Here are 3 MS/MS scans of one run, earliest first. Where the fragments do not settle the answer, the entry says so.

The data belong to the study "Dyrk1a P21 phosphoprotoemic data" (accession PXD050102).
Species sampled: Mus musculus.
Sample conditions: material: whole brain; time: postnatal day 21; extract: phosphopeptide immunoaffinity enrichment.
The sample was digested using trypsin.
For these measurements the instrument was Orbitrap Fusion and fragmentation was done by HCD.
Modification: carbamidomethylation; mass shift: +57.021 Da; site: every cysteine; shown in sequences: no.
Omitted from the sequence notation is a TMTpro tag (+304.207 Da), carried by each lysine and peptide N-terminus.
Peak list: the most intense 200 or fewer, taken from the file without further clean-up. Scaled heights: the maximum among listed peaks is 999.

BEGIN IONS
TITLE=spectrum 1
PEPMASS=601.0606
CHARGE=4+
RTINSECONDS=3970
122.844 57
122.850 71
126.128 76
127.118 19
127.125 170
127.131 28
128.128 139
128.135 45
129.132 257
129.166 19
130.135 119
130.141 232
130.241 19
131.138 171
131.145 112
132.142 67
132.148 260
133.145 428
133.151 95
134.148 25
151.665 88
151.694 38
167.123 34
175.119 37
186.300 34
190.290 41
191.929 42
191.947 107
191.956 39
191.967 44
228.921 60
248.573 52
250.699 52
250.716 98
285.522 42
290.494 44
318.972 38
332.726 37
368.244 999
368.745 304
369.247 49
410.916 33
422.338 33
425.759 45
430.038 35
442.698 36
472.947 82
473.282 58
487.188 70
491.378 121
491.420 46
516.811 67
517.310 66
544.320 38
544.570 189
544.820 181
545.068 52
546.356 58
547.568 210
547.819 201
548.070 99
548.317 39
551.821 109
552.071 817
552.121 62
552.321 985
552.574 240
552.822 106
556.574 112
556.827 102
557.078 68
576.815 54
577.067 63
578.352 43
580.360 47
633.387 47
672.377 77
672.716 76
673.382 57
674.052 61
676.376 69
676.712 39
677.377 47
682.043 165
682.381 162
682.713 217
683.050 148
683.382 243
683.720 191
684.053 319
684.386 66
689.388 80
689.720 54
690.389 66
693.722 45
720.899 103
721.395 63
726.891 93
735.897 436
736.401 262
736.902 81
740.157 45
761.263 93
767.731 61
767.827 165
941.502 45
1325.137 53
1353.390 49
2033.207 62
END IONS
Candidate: GALSS(+79.97)SLRDLS(+79.97)DAGKR
Estimated confidence: very low
Lower-ranked matches: GALSSS(+79.97)LRDLS(+79.97)DAGKR (very low)
The doubt is over which residue is modified.
What each peak is, assuming the first: 175.119 = y1, 332.726 = y3²⁺, 368.244 = y4²⁺, 425.759 = y5²⁺, 546.356 = b3, 633.387 = b4, 516.811 = y7-H3PO4²⁺, 126.128 = reporter ion, 127.125 = reporter ion, 127.131 = reporter ion, 128.128 = reporter ion, 128.135 = reporter ion, 129.132 = reporter ion, 130.135 = reporter ion, 130.141 = reporter ion, 131.138 = reporter ion, 131.145 = reporter ion, 132.142 = reporter ion, 132.148 = reporter ion, 133.145 = reporter ion, 133.151 = reporter ion, 134.148 = reporter ion, 368.745 = y4²⁺ M+1, 369.247 = y4²⁺ M+2, 517.310 = y7-H3PO4²⁺ M+1

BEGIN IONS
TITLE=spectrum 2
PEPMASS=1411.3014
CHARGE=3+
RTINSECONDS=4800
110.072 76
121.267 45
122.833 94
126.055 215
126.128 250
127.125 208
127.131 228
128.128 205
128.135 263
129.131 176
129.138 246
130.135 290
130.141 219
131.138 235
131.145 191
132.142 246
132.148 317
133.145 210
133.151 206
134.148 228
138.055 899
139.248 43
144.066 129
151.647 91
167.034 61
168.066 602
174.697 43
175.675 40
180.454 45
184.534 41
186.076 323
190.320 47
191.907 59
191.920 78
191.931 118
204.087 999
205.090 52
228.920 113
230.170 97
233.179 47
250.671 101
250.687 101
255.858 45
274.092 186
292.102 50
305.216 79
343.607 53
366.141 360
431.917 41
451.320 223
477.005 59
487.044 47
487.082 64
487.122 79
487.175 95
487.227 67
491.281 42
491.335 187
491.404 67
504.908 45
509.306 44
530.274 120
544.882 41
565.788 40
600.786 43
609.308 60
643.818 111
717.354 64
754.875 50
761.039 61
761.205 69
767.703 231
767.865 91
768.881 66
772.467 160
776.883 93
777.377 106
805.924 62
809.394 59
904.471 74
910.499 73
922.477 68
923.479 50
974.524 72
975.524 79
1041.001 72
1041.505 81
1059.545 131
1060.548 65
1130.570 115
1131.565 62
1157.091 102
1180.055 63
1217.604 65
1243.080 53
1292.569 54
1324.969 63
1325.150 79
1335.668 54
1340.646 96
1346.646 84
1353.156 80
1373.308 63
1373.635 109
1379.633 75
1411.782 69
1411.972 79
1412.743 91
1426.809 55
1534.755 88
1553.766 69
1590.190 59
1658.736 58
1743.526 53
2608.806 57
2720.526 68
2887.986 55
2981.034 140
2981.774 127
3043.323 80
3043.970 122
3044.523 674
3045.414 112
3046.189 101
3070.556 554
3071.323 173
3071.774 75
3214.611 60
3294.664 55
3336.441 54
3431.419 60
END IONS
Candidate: unknown

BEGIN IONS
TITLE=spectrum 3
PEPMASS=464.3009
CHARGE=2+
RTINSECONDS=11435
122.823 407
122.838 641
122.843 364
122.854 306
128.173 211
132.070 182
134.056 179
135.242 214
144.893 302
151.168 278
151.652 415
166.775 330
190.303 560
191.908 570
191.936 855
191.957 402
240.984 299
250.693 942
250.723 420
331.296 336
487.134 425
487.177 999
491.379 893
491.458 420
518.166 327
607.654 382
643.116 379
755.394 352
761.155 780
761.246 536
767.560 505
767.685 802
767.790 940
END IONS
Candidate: no reliable match